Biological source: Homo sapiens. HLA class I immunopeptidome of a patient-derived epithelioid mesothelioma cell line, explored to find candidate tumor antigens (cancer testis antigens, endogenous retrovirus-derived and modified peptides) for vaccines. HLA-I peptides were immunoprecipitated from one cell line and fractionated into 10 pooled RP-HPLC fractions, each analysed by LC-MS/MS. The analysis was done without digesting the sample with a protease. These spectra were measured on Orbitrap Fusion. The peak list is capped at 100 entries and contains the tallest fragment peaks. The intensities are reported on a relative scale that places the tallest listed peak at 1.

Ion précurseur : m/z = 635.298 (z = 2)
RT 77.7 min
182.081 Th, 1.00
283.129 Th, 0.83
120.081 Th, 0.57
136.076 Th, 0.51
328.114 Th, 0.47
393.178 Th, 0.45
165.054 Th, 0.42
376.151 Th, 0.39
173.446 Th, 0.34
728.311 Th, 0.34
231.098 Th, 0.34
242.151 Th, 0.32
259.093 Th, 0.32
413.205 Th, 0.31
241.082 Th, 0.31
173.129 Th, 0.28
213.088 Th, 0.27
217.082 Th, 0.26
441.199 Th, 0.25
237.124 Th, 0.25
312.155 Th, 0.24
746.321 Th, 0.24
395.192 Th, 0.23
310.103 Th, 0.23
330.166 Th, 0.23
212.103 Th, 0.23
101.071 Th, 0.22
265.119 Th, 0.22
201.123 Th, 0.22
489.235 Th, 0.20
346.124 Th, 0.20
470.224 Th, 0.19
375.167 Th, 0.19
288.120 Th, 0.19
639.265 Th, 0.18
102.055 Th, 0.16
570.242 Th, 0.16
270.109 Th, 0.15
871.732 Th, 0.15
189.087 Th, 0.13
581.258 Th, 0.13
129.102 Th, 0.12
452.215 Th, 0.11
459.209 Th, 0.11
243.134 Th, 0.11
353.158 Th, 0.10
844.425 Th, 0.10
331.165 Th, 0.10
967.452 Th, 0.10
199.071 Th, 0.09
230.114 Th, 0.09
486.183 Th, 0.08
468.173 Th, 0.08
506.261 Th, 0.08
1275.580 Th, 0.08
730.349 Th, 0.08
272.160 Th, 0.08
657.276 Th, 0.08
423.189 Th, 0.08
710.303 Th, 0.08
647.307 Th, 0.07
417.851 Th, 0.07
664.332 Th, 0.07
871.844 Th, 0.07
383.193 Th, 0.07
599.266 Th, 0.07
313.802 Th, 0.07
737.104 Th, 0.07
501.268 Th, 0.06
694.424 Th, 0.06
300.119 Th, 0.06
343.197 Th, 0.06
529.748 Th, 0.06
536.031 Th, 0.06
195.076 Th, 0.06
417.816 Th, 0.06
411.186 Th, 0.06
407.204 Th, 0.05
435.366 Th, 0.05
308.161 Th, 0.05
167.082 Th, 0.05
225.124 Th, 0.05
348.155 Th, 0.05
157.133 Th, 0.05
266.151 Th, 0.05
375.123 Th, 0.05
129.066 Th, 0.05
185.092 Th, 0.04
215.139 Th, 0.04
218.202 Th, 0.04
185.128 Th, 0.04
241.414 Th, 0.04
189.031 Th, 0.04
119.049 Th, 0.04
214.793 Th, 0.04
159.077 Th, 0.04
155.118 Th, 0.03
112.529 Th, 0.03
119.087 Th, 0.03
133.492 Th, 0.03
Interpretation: EESLESALQTY, very strong, 99%
Formula: C54H84N12O23
Monoisotopic mass: 1268.5772 Da
Intensity explained: 46%
Cleavages seen: 7 of 10
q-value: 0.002
From protein: Zinc finger CCCH-type with G patch domain-containing protein (ZGPAT, Q8N5A5)
Protein positions: 3-13
Taxon: Homo sapiens
Order not fixed by the main ion series: E5-A7
Ion assignments: 101.07 (Q immonium); 102.06 (a1); 136.08 (Y immonium); 182.08 (y1); 231.10 (a2); 241.08 (b2-H2O); 259.09 (b2); 265.12 (y2-H2O); 270.11 (internal-ESA-H2O); 272.16 (internal-SAL); 283.13 (y2); 288.12 (internal-ESA); 312.16 (internal-ESL-H2O); 328.11 (b3-H2O); 330.17 (internal-ESL); 343.20 (internal-LQT); 346.12 (b3); 393.18 (y3-H2O); 411.19 (y3); 441.20 (b4-H2O); 459.21 (b4); 506.26 (y4-H2O); 570.24 (b5-H2O); 657.28 (b6-H2O); 664.33 (y6-H2O); 728.31 (b7-H2O); 746.32 (b7)